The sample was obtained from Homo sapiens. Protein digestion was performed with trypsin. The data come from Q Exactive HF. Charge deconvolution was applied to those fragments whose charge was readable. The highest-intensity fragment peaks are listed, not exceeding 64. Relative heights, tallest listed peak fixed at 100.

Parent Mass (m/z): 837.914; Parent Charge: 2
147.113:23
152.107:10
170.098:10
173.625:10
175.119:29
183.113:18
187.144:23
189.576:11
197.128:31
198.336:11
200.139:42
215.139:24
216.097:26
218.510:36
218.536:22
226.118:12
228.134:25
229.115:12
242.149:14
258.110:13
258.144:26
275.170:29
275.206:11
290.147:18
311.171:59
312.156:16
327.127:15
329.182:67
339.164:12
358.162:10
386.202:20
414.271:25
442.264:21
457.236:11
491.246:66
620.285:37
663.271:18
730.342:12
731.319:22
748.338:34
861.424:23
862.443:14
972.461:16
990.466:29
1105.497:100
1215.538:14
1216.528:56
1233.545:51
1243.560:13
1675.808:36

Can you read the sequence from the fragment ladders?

Neutral precursor mass: 1673.813 Da, from m/z 837.914 at charge 2+.

Take water plus a proton (19.018) as the start and read the y series from the C-terminus:
y1 147.113: +128.095 = K
y2 275.170: +128.057 = Q
y4 491.246: +216.076 = a mass that would fit C + L/I, or D + T, or E + S
y5 620.285: +129.039 = E
y6 748.338: +128.053 = Q
y7 861.424: +113.086 = L/I
y8 990.466: +129.042 = E
y9 1105.497: +115.031 = D
y10 1233.545: +128.048 = Q
Gap from the last y ion to MH+: 441.28 = unidentified residues

Reading the b ions from the N-terminus, with a proton (1.007) as the start:
b2 215.139: +214.132 = a mass that would fit L/I + T
b3 329.182: +114.043 = N
b4 442.264: +113.082 = L/I

So far the sequence reads <214.132>NLQDELQE<216.076>QK, with masses in place of the unread parts. Mass does not tell L from I, so L stands for either.

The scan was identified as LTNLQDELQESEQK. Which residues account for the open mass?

LT accounts for the 214.132 gap (calc. 214.132).
SE accounts for the 216.076 gap (calc. 216.075).
Calculated mass 1673.811 Da; observed 1673.813 Da.

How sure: 99%
Interpreted peaks: {"y1": 147.11, "a2": 187.14, "b2-H2O": 197.13, "NL-CO internal": 200.14, "b2": 215.14, "TN internal": 216.10, "NL internal": 228.13, "LQ internal": 242.15, "QE internal": 258.11, "y2-NH3": 258.14, "y2": 275.17, "b3-H2O": 311.17, "b3-NH3": 312.16, "b3": 329.18, "DEL internal": 358.16, "y3-H2O": 386.20, "a4": 414.27, "b4": 442.26, "TNLQ internal": 457.24, "y4": 491.25, "y5": 620.29, "y6-H2O": 730.34, "y6-NH3": 731.32, "y6": 748.34, "y7": 861.42, "y8-H2O": 972.46, "y8": 990.47, "y9": 1105.50, "y10-H2O": 1215.54, "y10-NH3": 1216.53, "y10": 1233.55}